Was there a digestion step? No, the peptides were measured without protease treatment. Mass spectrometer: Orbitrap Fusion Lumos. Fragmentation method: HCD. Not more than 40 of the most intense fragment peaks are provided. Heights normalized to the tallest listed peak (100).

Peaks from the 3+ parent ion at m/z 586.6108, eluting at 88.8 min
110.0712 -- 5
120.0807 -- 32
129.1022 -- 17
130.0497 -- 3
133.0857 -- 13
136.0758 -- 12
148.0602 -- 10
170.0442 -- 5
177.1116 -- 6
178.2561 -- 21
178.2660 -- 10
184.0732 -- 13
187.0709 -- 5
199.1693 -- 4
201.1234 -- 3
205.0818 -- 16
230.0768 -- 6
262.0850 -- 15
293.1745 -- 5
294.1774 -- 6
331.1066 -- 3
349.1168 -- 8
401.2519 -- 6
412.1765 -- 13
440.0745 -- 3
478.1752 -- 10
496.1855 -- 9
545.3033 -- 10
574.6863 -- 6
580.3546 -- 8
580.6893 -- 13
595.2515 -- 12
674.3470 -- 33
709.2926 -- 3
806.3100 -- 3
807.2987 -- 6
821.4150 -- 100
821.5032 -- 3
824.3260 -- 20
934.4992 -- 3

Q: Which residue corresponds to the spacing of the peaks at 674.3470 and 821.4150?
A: The observed gap, 147.0680, agrees with the residue mass of phenylalanine (F), 147.0684.

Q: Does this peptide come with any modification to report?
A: Affirmative: oxidation on M1.

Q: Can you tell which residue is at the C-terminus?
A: E = glutamate.

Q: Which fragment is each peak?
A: y7 (821.4150), y6 (674.3470), F immonium (120.0807), b7 (824.3260), y2 (205.0818), b2 (262.0850), b5 (595.2515), b4-H2O (478.1752), y1 (148.0602), y5 (545.3033), b4 (496.1855), b3 (349.1168), internal-ND (230.0768), b7-NH3 (807.2987), y2-H2O (187.0709), b3-H2O (331.1066), b7-H2O (806.3100), y1-H2O (130.0497), y8 (934.4992), b6 (709.2926)

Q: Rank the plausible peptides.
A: M[Oxidation]NSFVNDIFERIAGE (confident)

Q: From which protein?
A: Histone H2B type 1-D (H2BC5, P58876), residues 63 to 77 (shared; other genes: 11).

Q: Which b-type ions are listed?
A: b2, b3, b4, b5, b6 and b7.

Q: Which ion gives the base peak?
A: m/z: 821.4150 | Ion: y7 | Description: the last 7 residues (FERIAGE), charge 1+